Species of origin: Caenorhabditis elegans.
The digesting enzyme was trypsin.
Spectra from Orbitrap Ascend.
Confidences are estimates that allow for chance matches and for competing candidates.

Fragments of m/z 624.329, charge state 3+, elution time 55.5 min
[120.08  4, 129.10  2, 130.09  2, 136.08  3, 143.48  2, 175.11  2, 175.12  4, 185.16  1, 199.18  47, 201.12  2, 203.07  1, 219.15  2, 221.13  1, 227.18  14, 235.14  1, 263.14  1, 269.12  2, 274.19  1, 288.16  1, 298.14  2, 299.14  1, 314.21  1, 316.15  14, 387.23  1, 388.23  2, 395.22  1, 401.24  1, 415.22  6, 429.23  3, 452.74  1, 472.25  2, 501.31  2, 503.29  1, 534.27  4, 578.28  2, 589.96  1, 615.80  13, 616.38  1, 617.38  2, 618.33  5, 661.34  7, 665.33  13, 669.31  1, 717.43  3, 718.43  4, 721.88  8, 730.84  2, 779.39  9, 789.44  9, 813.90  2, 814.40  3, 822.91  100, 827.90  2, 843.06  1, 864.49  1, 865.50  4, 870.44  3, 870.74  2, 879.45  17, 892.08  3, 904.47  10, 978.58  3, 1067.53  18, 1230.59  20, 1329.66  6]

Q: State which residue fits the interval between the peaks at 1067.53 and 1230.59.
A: Taking the difference yields 163.06, in agreement with tyrosine (Y), residue mass 163.06.

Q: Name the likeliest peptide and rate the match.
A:
#1 LLSDIVYYDKC(+57.02)LNVR	0.99

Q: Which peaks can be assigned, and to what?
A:
136.08: immonium Y
175.12: y1
199.18: a2
201.12: internal LS
203.07: internal SD
227.18: b2
235.14: internal VY-CO
263.14: internal VY
274.19: y2
298.14: internal LSD-H2O
314.21: b3
316.15: internal LSD
388.23: y3
395.22: y6^2
401.24: a4
415.22: internal SDIV
429.23: b4
452.74: y7^2
501.31: y4
534.27: y8^2
615.80: y9^2
618.33: prec-H2O^3
661.34: y5
665.33: y10^2
721.88: y11^2
779.39: y12^2
789.44: y6
813.90: y13-H2O^2
814.40: y13-H2O^2 isotope
822.91: y13^2
870.44: y14-H2O^2
879.45: y14^2
904.47: y7
1067.53: y8
1230.59: y9
1329.66: y10

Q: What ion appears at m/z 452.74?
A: The ion observed at m/z 452.74 is y7^2. It represents the last 7 residues (DKCLNVR), charge 2+.

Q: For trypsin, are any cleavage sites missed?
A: Missed cleavage count: 1; located after K10.